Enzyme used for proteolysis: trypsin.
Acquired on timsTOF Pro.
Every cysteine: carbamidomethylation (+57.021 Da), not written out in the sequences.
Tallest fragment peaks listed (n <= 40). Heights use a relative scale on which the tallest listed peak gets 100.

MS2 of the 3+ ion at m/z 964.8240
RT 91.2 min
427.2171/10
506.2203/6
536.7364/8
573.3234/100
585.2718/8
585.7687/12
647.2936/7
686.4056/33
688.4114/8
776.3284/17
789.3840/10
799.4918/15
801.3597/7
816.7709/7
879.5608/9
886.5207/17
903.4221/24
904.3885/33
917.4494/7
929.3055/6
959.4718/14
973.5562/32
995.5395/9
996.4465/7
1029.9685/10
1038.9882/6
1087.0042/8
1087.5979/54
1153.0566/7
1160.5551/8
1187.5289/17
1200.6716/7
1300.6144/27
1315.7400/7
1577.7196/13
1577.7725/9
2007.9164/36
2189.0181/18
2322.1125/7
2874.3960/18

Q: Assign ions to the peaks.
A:
573.3234: y5
686.4056: y6 +L
799.4918: y7 +L
886.5207: y8 +S
973.5562: y9 +S
1087.5979: y10 +N
1200.6716: y11 +L
647.2936: b5
776.3284: b6 +E
904.3885: b7 +Q
1187.5289: b10 +PSV
1300.6144: b11 +L
2189.0181: b19-H2O
427.2171: LPSE internal
506.2203: LDYN internal

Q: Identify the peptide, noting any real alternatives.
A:
#1 IPECFEQPSVLDYNLNSSLLPSEIK (0.90)

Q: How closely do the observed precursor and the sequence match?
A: m/z calculated: 964.8160. Resulting error: +8.3 ppm.

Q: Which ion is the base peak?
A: The ion observed at m/z 573.3234 is y5. It represents the last 5 residues (PSEIK), charge 1+.

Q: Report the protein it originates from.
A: Beta-2-glycoprotein 1 (LOC116043044, A0A8D0CXC1, Sander lucioperca), residues 328 to 352.